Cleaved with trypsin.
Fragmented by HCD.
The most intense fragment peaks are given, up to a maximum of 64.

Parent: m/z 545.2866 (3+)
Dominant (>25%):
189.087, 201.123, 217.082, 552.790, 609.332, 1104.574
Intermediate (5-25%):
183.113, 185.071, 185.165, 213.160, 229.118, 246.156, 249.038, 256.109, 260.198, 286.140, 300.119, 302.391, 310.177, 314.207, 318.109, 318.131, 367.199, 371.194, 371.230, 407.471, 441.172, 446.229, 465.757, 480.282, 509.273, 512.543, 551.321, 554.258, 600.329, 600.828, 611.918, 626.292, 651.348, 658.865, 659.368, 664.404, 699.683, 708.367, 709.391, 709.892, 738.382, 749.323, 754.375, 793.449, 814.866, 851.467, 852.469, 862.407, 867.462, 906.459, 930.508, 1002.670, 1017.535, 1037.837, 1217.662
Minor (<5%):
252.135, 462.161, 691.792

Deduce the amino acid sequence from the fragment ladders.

Precursor (3+) at m/z 545.2866: neutral mass 1632.838 Da.

y ions: C-terminus first, starting mass water plus a proton (19.018):
y2 310.177: +291.159 = a gap that fits K + Y (order open)
y3 367.199: +57.022 = G
y4 480.282: +113.083 = L/I
y5 551.321: +71.039 = A
y6 664.404: +113.083 = L/I
y7 793.449: +129.045 = E
y8 930.508: +137.059 = H
y9 1017.535: +87.027 = S
y10 1104.574: +87.039 = S
y11 1217.662: +113.088 = L/I
Going from the last y ion to the whole peptide (MH+): 416.18 = a gap, not read here

b-ion series, N-terminus onward, starting at 1.007 (a proton):
b2 217.082: +216.075 = a gap that fits C + L/I, or D + T, or E + S (order open)
b3 318.131: +101.049 = T

Given the precursor mass, the b ion at 318.131 and the y ion at 1217.662 break bonds that are 99.06 apart: V

Putting the steps together: [gap 216.075]TVLSSHELALG[gap 291.159]. This is not a full sequence. Read L as L or I.

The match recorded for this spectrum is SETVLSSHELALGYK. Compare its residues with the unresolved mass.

216.075 = SE (calculated 216.075)
291.159 = YK (calculated 291.158)
Calculated mass 1632.836 Da; observed 1632.838 Da.

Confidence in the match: almost certain, 99%
Annotated peaks: [(189.087, "a2"), (217.082, "b2"), (201.123, "int. TV"), (609.332, "y11++"), (552.790, "y10++"), (1104.574, "y10"), (793.449, "y7"), (709.892, "y13++ iso1"), (300.119, "b3-H2O"), (1217.662, "y11"), (465.757, "y8++"), (659.368, "y12++ iso1"), (367.199, "y3"), (709.391, "y13++"), (509.273, "y9++"), (930.508, "y8"), (318.131, "b3"), (658.865, "y12++"), (551.321, "y5"), (1017.535, "y9"), (480.282, "y4"), (664.404, "y6"), (310.177, "y2"), (441.172, "int. SSHE"), (183.113, "int. TV-H2O"), (185.165, "int. VL-CO"), (600.828, "y11-H2O++ iso1"), (600.329, "y11-H2O++"), (213.160, "int. VL"), (314.207, "int. TVL")]